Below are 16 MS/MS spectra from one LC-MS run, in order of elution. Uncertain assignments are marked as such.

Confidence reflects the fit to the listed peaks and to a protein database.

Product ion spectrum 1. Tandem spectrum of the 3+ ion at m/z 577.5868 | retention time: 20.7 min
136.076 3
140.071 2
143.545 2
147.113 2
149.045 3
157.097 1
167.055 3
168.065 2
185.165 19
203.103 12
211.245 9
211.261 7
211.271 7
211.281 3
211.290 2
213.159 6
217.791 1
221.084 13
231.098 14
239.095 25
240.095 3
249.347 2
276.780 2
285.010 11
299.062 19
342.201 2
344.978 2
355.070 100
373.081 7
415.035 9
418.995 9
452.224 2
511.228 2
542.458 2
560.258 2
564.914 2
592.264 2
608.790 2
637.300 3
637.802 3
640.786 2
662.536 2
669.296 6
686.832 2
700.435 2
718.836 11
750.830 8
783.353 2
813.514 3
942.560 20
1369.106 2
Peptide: TEYGPGTDM[Oxidation]RVDM[Oxidation]AR, 0.90
Mods: oxidation on M9 and oxidation on M13 | Matched intensity: 17% | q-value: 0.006 | Order taken from the database: T1-E2, G6-R15
Matched peaks:
231.10,b2
203.10,a2
718.84,y13-CH4SO++
750.83,y13++
669.30,y12++
637.80,y12-CH4SO++ isotope
637.30,y12-CH4SO++
136.08,immonium Y
608.79,y11-CH4SO++
640.79,y11++
592.26,y10++

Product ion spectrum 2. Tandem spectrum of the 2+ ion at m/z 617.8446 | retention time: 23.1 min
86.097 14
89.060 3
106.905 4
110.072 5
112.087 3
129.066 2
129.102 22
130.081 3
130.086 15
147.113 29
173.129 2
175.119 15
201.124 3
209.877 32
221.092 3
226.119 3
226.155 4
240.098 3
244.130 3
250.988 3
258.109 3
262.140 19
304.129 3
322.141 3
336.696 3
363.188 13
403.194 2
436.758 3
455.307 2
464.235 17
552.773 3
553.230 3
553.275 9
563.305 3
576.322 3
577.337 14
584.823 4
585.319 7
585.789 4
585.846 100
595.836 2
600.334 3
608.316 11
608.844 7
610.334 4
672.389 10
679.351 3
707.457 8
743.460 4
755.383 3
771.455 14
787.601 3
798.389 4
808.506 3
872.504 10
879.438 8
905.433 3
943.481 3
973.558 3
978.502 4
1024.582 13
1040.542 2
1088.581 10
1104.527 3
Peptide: RVGM[Oxidation]IVVTTDK, 0.99
Mods: oxidation on M4 | Matched intensity: 62% | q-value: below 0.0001 | Order taken from the database: R1-V6
Matched peaks:
585.85,parent-CH4SO++
147.11,y1
129.10,y1-H2O
262.14,y2
464.24,y4
130.09,y1-NH3
86.10,immonium L/I
771.46,b7
1024.58,b10-CH4SO
363.19,y3
672.39,b6
872.50,b8
1088.58,b10
707.46,b7-CH4SO
608.84,parent-H2O++
743.46,a7
973.56,b9
244.13,y2-H2O
808.51,b8-CH4SO
336.70,b6++
563.31,y5
112.09,immonium R-NH3
436.76,b8++

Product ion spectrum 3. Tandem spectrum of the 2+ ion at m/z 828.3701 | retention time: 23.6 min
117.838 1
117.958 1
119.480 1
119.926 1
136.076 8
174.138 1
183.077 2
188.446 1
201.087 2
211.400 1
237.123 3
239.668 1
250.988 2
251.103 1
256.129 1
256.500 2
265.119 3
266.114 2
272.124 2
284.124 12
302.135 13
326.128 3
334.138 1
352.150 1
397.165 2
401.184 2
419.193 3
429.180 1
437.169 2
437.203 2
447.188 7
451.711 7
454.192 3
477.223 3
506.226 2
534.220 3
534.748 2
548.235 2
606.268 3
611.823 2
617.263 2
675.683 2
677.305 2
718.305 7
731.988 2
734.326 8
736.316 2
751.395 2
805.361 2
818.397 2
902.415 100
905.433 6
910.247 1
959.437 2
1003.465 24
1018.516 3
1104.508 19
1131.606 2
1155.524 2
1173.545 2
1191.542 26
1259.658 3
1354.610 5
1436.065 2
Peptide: EATYSTTPAGAEAC[Carbamidomethyl]AR, 0.99
Mods: carbamidomethylation on C14 | Matched intensity: 76% | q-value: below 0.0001 | Order taken from the database: E1-A2, A13-R16
Matched peaks:
902.42,y9
1191.54,y12
1003.47,y10
1104.51,y11
302.14,b3
284.12,b3-H2O
136.08,immonium Y
734.33,y7
451.71,y9++
447.19,b4-H2O
1354.61,y13
606.27,y5
265.12,TY internal
534.22,b5-H2O
237.12,TY-CO internal
477.22,y4
736.32,b7-H2O
805.36,y8
201.09,b2
677.31,y6
272.12,AEA internal
183.08,b2-H2O
352.15,TYS internal
251.10,YS internal
334.14,TYS-H2O internal

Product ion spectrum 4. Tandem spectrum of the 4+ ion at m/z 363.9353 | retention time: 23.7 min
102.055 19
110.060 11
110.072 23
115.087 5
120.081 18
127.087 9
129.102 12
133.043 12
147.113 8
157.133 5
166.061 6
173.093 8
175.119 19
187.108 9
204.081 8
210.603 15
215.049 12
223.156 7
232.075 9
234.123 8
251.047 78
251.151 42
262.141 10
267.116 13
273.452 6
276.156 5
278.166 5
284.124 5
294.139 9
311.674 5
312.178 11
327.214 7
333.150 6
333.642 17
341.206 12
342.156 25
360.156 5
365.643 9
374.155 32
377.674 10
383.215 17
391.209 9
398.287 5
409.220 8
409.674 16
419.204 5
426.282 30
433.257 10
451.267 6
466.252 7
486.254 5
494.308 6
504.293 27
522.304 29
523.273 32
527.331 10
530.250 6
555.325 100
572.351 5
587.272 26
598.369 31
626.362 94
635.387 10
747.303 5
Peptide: LHISALAC[Carbamidomethyl]GM[Oxidation]AHR, 0.50; else LHLSALAC[Carbamidomethyl]GM[Oxidation]AHR, 0.50
Matched peaks, assuming the first:
251.15,b2
374.16,y6++
523.27,y5-CH4SO
522.30,b5
504.29,b5-H2O
587.27,y5
342.16,y6-CH4SO++
110.07,immonium H
175.12,y1
383.22,y3
409.67,y7++
133.04,immonium C(cam)
312.18,y2
433.26,b4-H2O
635.39,b6
377.67,y7-CH4SO++
262.14,y5-CH4SO++
365.64,y6-NH3++
294.14,y5++
409.22,HISA internal
466.25,y4-CH4SO
223.16,a2
451.27,b4
494.31,a5
530.25,y4
273.45,y7+++
747.30,y6

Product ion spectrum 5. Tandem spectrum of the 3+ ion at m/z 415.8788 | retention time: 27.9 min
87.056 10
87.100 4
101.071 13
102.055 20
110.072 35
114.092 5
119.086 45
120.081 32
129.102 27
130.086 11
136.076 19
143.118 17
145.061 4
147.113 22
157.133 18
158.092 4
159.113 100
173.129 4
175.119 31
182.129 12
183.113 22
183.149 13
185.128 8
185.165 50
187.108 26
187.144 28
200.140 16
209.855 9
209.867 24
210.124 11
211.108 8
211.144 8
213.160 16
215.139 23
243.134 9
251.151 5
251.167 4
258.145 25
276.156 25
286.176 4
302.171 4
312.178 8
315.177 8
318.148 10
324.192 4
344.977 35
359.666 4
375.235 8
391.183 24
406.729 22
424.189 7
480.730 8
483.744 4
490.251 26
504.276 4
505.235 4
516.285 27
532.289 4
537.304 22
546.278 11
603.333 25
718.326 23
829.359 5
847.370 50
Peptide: SVVIEGDSFHR, 0.99
Mods: none | Matched intensity: 33% | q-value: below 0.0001 | Order taken from the database: S1-V2, G6-D7, S8-F9
Matched peaks:
159.11,a2
847.37,y7
110.07,immonium H
120.08,immonium F
175.12,y1
187.11,b2
718.33,y6
102.06,immonium E
546.28,y4
480.73,y8++
312.18,y2
424.19,y7++
829.36,y7-H2O
286.18,b3
158.09,y1-NH3
359.67,y6++

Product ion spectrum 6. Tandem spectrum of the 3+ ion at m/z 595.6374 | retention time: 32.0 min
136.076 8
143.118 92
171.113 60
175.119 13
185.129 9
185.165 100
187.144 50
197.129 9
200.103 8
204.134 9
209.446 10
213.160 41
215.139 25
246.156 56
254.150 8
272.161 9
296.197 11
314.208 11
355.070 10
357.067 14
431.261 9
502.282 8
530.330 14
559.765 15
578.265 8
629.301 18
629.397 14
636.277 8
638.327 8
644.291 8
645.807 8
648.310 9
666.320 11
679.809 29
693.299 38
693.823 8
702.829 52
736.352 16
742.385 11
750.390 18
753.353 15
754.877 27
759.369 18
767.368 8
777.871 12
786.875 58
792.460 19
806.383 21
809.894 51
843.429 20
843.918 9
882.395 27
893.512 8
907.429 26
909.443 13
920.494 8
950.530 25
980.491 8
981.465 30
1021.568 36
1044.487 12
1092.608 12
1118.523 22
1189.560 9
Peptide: VLTLADQHTIGGAM[Oxidation]DAR, 0.99
Mods: oxidation on M14 | Matched intensity: 43% | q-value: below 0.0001 | Order taken from the database: V1-L2, D6-Q7, G12-D15
Matched peaks:
185.17,a2
786.88,y15++
246.16,y2
213.16,b2
693.30,y7
679.81,y13++
754.88,y15-CH4SO++
907.43,y9
806.38,y8
843.43,y9-CH4SO
629.30,y7-CH4SO
736.35,y14++
175.12,y1
1044.49,y10
1092.61,b10
777.87,y15-H2O++
742.39,y8-CH4SO
314.21,b3
296.20,b3-H2O
272.16,TIG internal
254.15,TIG-H2O internal
578.27,y11-NH3++
636.28,y6
644.29,y12++
980.49,y10-CH4SO

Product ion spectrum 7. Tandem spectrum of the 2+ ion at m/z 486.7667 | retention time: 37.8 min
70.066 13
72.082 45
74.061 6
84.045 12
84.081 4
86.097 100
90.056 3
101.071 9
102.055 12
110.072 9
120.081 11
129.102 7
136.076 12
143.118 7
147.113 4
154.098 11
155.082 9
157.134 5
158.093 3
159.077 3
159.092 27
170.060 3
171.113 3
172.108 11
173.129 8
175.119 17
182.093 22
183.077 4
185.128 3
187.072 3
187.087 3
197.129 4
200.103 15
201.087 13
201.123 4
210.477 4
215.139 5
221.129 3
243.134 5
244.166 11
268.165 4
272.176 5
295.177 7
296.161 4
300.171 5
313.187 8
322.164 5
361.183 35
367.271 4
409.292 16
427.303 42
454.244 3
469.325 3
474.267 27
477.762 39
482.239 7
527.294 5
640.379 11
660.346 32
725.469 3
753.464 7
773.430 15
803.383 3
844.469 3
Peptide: QAIWLGER, 0.99
Mods: none | Matched intensity: 60% | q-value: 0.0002 | Order taken from the database: G6-E7
Matched peaks:
86.10,immonium L/I
477.76,parent-H2O++
361.18,y3
660.35,y5
474.27,y4
159.09,immonium W
182.09,b2-H2O
175.12,y1
200.10,b2
773.43,y6
102.06,immonium E
84.05,immonium E-H2O
172.11,a2
101.07,a1
313.19,b3
482.24,b4-NH3
295.18,b3-H2O
143.12,LG-CO internal
322.16,y5-NH3++
157.13,AI-CO internal
272.18,IW-CO internal
300.17,IW internal
296.16,b3-NH3
183.08,b2-NH3
159.08,GE-CO internal
171.11,LG internal
158.09,y1-NH3
844.47,y7
187.07,GE internal
185.13,AI internal

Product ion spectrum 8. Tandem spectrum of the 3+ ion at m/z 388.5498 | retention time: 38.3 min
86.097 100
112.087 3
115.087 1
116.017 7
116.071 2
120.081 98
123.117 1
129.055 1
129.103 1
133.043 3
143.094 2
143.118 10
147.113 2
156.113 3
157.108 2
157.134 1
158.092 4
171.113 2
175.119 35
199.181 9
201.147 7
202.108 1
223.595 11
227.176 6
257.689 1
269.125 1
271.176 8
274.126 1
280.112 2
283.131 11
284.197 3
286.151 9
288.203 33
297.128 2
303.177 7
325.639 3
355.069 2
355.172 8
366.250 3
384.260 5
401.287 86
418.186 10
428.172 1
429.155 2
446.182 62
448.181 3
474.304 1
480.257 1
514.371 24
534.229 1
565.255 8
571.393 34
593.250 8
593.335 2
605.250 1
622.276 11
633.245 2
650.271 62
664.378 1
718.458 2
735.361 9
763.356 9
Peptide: REC[Carbamidomethyl]FGILLR, 0.99
Mods: carbamidomethylation on C3 | Matched intensity: 91% | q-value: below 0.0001 | Order taken from the database: R1-E2
Matched peaks:
86.10,immonium L/I
120.08,immonium F
401.29,y3
446.18,b3
650.27,b5
175.12,y1
571.39,y5
288.20,y2
514.37,y4
622.28,a5
223.60,b3++
418.19,a3
143.12,GI-CO internal
735.36,a6
199.18,IL-CO internal
763.36,b6
286.15,b2
593.25,b4
271.18,y2-NH3
565.26,a4
201.15,y3++
227.18,IL internal
384.26,y3-NH3
158.09,y1-NH3
133.04,immonium C(cam)
112.09,immonium R-NH3
325.64,b5++
284.20,GIL internal
633.25,b5-NH3
718.46,y6
171.11,GI internal
297.13,b4++
157.11,y1-H2O
429.16,b3-NH3
257.69,y4++
428.17,b3-H2O
269.13,b2-NH3

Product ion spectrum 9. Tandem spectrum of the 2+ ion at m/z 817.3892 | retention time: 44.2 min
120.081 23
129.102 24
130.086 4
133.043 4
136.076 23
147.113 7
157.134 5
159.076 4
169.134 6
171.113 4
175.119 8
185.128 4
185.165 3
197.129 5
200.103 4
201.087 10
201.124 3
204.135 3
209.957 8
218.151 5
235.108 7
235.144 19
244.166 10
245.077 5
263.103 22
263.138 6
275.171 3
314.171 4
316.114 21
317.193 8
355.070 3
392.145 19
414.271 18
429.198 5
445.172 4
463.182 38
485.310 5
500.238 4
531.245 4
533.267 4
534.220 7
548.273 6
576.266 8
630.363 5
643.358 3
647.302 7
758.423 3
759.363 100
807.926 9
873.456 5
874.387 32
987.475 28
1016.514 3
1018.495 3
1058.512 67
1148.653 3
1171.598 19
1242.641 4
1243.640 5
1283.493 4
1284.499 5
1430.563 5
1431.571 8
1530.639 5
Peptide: FDEAIALDPETDAAR, 0.99
Mods: none | Matched intensity: 65% | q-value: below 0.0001 | Order taken from the database: F1-D2, P9-E10, T11-D12
Matched peaks:
759.36,y7
1058.51,y10
463.18,b4
874.39,y8
987.48,y9
120.08,immonium F
263.10,b2
316.11,DEA internal
392.15,b3
1171.60,y11
201.09,EA internal
175.12,y1
317.19,y3
576.27,b5
647.30,b6
235.11,a2
548.27,a5
429.20,DEAI internal
245.08,DE internal
1243.64,y12 isotope
157.13,AI-CO internal
185.13,AI internal
314.17,EAI internal
1242.64,y12
445.17,b4-H2O
533.27,y5

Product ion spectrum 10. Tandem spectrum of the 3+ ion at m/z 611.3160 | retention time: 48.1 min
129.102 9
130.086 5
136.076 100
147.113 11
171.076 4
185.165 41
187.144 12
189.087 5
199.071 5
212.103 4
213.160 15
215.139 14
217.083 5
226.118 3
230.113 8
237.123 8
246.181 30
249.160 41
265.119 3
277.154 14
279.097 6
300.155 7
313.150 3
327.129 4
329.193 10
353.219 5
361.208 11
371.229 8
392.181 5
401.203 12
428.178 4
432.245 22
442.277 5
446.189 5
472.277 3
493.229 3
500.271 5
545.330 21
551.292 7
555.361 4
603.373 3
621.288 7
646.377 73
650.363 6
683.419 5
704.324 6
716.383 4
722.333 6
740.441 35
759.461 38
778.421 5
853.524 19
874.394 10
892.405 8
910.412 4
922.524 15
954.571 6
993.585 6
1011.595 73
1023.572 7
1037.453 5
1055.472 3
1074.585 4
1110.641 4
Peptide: LYDTQTSTYITLADVK, 0.99
Mods: none | Matched intensity: 65% | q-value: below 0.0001 | Order taken from the database: L1-Y2
Matched peaks:
136.08,immonium Y
646.38,y6
249.16,a2
759.46,y7
246.18,y2
432.25,y4
545.33,y5
922.52,y8
277.15,b2
215.14,IT internal
401.20,TLAD internal
187.14,IT-CO internal
147.11,y1
361.21,y3
129.10,y1-H2O
237.12,TY-CO internal
371.23,y7-H2O++
892.41,b8-H2O
230.11,TQ internal
621.29,b5
1023.57,y9
300.16,LAD internal
722.33,b6
279.10,YD internal
704.32,b6-H2O
446.19,DTQT internal
217.08,DT internal
392.18,b3
199.07,DT-H2O internal
130.09,y1-NH3
189.09,TS internal
212.10,TQ-H2O internal
171.08,TS-H2O internal
910.41,b8
1055.47,b9-H2O
265.12,TY internal
493.23,b4

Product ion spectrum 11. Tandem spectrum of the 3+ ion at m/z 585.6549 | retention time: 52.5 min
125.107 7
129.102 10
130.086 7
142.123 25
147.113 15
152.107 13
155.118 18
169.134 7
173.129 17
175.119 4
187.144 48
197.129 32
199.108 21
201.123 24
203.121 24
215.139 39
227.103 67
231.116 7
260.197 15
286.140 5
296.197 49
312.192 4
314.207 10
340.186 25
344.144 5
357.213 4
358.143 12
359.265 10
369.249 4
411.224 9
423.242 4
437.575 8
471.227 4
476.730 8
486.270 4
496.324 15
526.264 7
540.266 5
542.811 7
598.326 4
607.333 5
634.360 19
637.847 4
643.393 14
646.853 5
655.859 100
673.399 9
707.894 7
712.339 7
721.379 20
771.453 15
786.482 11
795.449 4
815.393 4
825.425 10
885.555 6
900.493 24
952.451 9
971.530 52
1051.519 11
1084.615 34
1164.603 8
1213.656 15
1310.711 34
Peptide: LTVMPEIAEQFHVLK, 0.99
Mods: none | Matched intensity: 78% | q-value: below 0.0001 | Order taken from the database: L1-T2
Matched peaks:
655.86,y11++
227.10,PE internal
971.53,y8
296.20,b3-H2O
187.14,a2
215.14,b2
1310.71,y11
1084.62,y9
197.13,b2-H2O
340.19,PEI internal
201.12,TV internal
203.12,VM-CO internal
900.49,y7
199.11,PE-CO internal
721.38,y12++
173.13,TV-CO internal
1213.66,y10
260.20,y2
496.32,y4
147.11,y1
771.45,y6
643.39,y5
358.14,MPE internal
129.10,y1-H2O
359.27,y3
314.21,b3
411.22,PEIA internal
542.81,y9++
231.12,VM internal
130.09,y1-NH3
540.27,PEIAE internal
607.33,y10++
646.85,y11-H2O++
598.33,y10-H2O++
486.27,y8++
471.23,MPEI internal

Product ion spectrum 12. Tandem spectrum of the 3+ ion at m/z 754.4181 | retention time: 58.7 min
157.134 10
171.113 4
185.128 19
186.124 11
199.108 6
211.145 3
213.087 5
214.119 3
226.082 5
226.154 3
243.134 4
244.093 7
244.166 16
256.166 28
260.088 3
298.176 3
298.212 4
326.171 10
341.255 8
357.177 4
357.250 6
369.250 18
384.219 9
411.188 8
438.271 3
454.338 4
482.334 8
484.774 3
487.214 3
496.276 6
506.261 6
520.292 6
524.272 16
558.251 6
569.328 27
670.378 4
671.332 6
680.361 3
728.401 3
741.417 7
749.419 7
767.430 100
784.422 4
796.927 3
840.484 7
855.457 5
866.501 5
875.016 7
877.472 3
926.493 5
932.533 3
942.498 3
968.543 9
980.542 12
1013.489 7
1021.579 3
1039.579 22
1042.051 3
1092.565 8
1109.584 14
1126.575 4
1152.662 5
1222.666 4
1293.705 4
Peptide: LAALLSGDVQAIENVPTPDLPK, 0.99
Mods: none | Matched intensity: 83% | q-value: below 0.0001 | Order taken from the database: L1-A2, S6-D8, P18-D19, P21-K22
Matched peaks:
767.43,y7
256.17,b3
569.33,y5
1039.58,b11
185.13,b2
369.25,b4
244.17,y2
524.27,PTPDL internal
1109.58,y10
980.54,y9
186.12,NV-CO internal
157.13,a2
326.17,PDL internal
384.22,y7++
968.54,b10
341.26,a4
411.19,PTPD internal
482.33,b5
1092.57,y10-NH3
749.42,y7-H2O
244.09,EN internal
840.48,b9
741.42,b8
199.11,PT internal
357.25,y3
226.08,EN-H2O internal
866.50,y8
213.09,PD internal
1152.66,b12
298.21,ALL internal
670.38,y6
357.18,IEN internal
243.13,IE internal
454.34,a5
1293.71,y12
1222.67,y11
171.11,PT-CO internal
214.12,NV internal
226.15,y2-H2O
260.09,SGD internal
211.15,LP internal
298.18,VPT internal

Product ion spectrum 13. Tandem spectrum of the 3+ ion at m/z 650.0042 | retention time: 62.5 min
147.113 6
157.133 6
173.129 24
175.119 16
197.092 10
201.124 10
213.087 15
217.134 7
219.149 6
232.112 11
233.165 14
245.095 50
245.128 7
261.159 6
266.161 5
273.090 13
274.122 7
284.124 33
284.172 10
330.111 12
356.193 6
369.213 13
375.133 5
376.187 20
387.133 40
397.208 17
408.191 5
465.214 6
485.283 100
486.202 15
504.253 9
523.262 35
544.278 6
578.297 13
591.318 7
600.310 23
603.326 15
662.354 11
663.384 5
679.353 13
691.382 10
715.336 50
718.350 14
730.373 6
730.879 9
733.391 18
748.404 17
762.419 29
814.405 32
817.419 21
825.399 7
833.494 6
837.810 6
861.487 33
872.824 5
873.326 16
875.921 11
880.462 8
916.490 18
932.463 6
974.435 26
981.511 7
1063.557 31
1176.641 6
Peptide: LPFYGIAVLC[Carbamidomethyl]VDDPNVR, 0.99
Mods: carbamidomethylation on C10 | Matched intensity: 35% | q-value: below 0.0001 | Order taken from the database: L1-G5, P14-V16
Matched peaks:
485.28,y4
715.34,y6
861.49,b8
814.41,y7
762.42,b7
974.44,y8
600.31,y5
175.12,y1
578.30,b5
691.38,b6
465.21,PFYG internal
833.49,a8
408.19,PFY internal
663.38,a6
375.13,C[Carbamidomethyl]VD internal

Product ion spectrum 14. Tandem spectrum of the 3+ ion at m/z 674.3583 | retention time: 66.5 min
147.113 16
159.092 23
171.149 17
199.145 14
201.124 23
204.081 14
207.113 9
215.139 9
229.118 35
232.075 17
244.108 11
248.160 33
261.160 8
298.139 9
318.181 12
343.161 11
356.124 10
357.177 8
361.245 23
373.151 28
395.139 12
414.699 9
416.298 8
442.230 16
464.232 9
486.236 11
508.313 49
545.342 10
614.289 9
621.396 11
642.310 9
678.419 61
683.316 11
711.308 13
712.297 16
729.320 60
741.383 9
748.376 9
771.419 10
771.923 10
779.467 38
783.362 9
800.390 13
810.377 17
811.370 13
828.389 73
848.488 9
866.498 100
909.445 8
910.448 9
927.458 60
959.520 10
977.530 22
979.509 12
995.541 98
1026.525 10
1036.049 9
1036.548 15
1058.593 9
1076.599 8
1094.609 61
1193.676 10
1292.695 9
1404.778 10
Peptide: WGEIGADVVVESTGIFLTK, 0.99
Mods: none | Matched intensity: 78% | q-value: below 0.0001 | Order taken from the database: W1-G2, G5-A6
Matched peaks:
866.50,y8
995.54,y9
828.39,b8
1094.61,y10
678.42,y6
729.32,b7
927.46,b9
508.31,y4
779.47,y7
229.12,VE internal
248.16,y2
373.15,b3
159.09,immonium W
361.25,y3
201.12,VE-CO internal
977.53,y9-H2O
171.15,VV-CO internal
810.38,b8-H2O
147.11,y1
199.15,VV internal
800.39,a8
711.31,b7-H2O
318.18,GIF internal
343.16,GADV internal
621.40,y5
486.24,b4
244.11,b2
1193.68,y11
1026.53,b10
614.29,b6
910.45,b9-H2O isotope
848.49,y8-H2O
215.14,LT internal
1076.60,y10-H2O
909.45,b9-H2O
357.18,GEIG internal
261.16,IF internal

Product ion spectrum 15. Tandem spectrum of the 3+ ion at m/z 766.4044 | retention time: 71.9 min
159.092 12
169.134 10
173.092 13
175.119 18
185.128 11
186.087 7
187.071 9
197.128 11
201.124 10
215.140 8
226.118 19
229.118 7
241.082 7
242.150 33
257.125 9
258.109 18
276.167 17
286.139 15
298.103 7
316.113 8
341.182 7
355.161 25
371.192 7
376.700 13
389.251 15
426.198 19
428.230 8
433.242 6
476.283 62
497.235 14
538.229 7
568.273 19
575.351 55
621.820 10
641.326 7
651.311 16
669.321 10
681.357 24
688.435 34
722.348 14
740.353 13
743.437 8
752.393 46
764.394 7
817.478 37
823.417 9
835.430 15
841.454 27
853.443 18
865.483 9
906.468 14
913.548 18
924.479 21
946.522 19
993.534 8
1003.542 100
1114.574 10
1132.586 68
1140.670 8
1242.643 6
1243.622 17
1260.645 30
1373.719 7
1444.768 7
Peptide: ATPQEAAALALQEGEEIVSLTR, 0.99
Mods: none | Matched intensity: 79% | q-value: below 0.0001 | Order taken from the database: A1-T2, P3-A7
Matched peaks:
1003.54,y9
1132.59,y10
476.28,y4
575.35,y5
817.48,y7
688.44,y6
242.15,a3
1260.65,y11
841.45,y16-H2O++
355.16,PQE internal
924.48,b10
226.12,PQ internal
426.20,PQEA internal
568.27,PQEAAA internal
946.52,y8
853.44,b9
175.12,y1
258.11,QE internal
276.17,y2
1243.62,y11-NH3
651.31,b7-H2O
389.25,y3
835.43,b9-H2O
722.35,b8-H2O
497.24,PQEAA internal
906.47,b10-H2O
173.09,b2
740.35,b8
197.13,LT-H2O internal
185.13,AL internal
621.82,y11-H2O++
669.32,b7
1114.57,y10-H2O
201.12,SL internal
187.07,EG internal
316.11,EGE internal
215.14,LT internal
641.33,a7
1444.77,y13
1373.72,y12
371.19,LQE internal
298.10,EGE-H2O internal
1242.64,y11-H2O

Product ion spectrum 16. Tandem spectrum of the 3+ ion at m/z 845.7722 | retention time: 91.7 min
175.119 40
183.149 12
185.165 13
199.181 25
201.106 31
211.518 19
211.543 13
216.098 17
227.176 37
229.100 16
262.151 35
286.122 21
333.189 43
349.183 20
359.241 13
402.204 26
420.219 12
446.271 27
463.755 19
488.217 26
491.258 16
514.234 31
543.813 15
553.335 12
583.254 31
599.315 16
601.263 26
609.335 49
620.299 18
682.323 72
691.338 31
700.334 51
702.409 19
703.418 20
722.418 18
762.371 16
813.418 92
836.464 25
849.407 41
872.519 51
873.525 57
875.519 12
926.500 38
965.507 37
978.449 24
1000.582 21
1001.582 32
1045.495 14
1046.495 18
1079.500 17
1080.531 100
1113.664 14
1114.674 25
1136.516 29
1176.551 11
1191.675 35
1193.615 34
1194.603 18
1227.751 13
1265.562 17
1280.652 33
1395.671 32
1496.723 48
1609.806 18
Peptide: ILVDQLSVFAALEGTESAAEAASSR, 0.99
Mods: none | Matched intensity: 21% | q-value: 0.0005 | Order taken from the database: V3-L12
Matched peaks:
849.41,y9
175.12,y1
227.18,b2
262.15,y2
691.34,y7
1136.52,y12
199.18,a2
978.45,y10
349.18,y3
620.30,y6
1265.56,y13
1079.50,y11
762.37,y8
491.26,y5
420.22,y4

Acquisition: Species sampled: Cupriavidus necator H16. The sample: strain: H16 (DSM 428); genome: GCA_000009285.2; material: whole cells; setting: chemostat steady state; medium: minimal medium, ammonium limitation (fructose carbon source); dilution rate: 0.20 per hour. Enzymatic digestion was performed using trypsin. MS2 spectra: HCD, acquired on Q Exactive HF.